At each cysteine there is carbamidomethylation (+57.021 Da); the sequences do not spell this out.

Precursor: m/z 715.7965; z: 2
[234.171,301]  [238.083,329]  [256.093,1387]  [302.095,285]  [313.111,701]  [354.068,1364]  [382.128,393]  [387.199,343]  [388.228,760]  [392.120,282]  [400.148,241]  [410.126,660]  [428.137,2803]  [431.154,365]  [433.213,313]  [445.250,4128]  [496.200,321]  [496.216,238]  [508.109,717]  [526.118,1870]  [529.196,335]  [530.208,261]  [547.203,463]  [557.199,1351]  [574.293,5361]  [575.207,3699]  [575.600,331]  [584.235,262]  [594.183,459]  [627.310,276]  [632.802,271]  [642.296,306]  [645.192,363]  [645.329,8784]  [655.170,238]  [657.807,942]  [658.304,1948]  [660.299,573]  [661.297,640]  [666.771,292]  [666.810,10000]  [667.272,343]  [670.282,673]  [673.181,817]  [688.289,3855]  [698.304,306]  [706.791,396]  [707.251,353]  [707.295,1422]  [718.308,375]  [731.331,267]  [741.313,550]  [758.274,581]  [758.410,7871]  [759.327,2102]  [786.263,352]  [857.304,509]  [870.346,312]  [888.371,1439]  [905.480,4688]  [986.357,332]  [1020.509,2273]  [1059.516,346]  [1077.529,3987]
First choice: S[+79.9663]GEGDFLAEGGGVR (almost certain, 99%)
Modifications: phosphorylation on S1 | Molecular formula: C56H88N17O25P | Error: -6.3 ppm | Intensity explained: 81% | Cleavages seen: 8 of 13 | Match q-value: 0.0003 | From protein: Fibrinogen alpha chain (FGA, P02671) | Position in protein: 22-35 | Organism: Homo sapiens | Precursor neutral mass: 1429.578 Da | Specificity: one end was not made by the enzyme | Order not fixed by the main ion series: S1-E3, G11-R14
Fragment assignments: b3-H3PO4+ at 256.093, internal-EGD at 302.095, b4-H3PO4+ at 313.111, b3+ at 354.068, y4+ at 388.228, b5-H3PO4+ at 428.137, y5+ at 445.250, b5-H2O+ at 508.109, b5+ at 526.118, y6+ at 574.293, b6-H3PO4+ at 575.207, a6+ at 645.192, y7+ at 645.329, b6-H2O+ at 655.170, precursor-H3PO4++ at 666.810, b6+ at 673.181, b7-H3PO4+ at 688.289, precursor-H2O++ at 706.791, a7+ at 758.274, y8+ at 758.410, b8-H3PO4+ at 759.327, b7+ at 786.263, b8+ at 857.304, b9-H3PO4+ at 888.371, y9+ at 905.480, b9+ at 986.357, y10+ at 1020.509, y11-H2O+ at 1059.516, y11+ at 1077.529

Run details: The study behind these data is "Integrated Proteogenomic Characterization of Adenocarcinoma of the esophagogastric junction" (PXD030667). The sample was sourced from Homo sapiens. Proteogenomic study of adenocarcinoma of the esophagogastric junction (AEG), profiling the proteome and phosphoproteome of tumor tissues and paired normal adjacent tissues from 103 untreated patients. Tumor versus normal differences and proteomic subtypes of tumors were examined. Cleaved with trypsin. What were the spectra measured on? autoflex.